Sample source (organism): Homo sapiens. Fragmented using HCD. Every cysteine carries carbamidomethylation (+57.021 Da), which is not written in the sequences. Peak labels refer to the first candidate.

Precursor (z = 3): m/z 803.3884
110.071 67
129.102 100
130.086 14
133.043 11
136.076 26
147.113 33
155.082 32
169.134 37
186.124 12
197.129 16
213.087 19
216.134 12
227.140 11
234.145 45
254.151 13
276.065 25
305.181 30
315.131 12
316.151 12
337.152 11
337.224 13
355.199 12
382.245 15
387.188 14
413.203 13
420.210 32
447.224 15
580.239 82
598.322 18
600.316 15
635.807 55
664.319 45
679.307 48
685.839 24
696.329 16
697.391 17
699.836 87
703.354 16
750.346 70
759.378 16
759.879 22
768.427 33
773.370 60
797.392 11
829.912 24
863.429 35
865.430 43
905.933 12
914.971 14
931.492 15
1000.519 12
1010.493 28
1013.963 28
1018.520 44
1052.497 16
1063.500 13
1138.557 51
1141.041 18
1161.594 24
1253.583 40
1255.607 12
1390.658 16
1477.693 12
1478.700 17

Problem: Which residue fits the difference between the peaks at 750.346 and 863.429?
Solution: It works out to 113.083, which fits leucine or isoleucine (L/I) (residue mass 113.084).

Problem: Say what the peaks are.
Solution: y(1) +K at 147.113 | y(2) +S at 234.145 | y(3) +A at 305.181 | y(4) +D at 420.210 | y(5) +C at 580.239 | y(6) +V at 679.307 | y(7) +A at 750.346 | y(8) +L at 863.429 | y(9) +F at 1010.493 | y(11) +GA at 1138.557 | y(12) +D at 1253.583 | y(13) +H at 1390.658 | y(17)^2+ at 905.933 | y(19)^2+ +TD at 1013.963 | y(20)^2+ +V at 1063.500 | b(2) +KG at 186.124 | b(4) +PV at 382.245 | b(6) +TD at 598.322 | b(7) +V at 697.391 | b(8) +A at 768.427 | b(9) +Y at 931.492 | b(10) +S at 1018.520 | b(12)^2+ +HD at 635.807 | b(13)^2+ +G at 664.319 | b(14)^2+ +A at 699.836 | b(15)^2+ +F at 773.370 | b(16)^2+ +L at 829.912 | b(17)^2+ +A at 865.430 | b(18)^2+ +V at 914.971 | b(20)^2+ +CD at 1052.497 | y(1)-H2O at 129.102 | y(1)-NH3 at 130.086 | y(2)-H2O at 216.134 | b(10)-H2O at 1000.519 | prec-H2O^3+ at 797.392 | int GP at 155.082 | int PV-CO at 169.134 | int PV at 197.129 | int GPV at 254.151 | int CD at 276.065 | int VTD at 316.151 | int GPVT at 355.199 | int TDVA at 387.188 | int PVTD at 413.203 | Imm-H at 110.071 | Imm-C(cam) at 133.043 | Imm-Y at 136.076

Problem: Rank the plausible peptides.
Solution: KGPVTDVAYSHDGAFLAVCDASK
Chance of being right: 0.99

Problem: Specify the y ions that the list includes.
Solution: y1, y2, y3, y4, y5, y6, y7, y8, y9, y11, y12, y13, y17, y19 and y20.

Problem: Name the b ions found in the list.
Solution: b2, b4, b6, b7, b8, b9, b10, b12, b13, b14, b15, b16, b17, b18 and b20.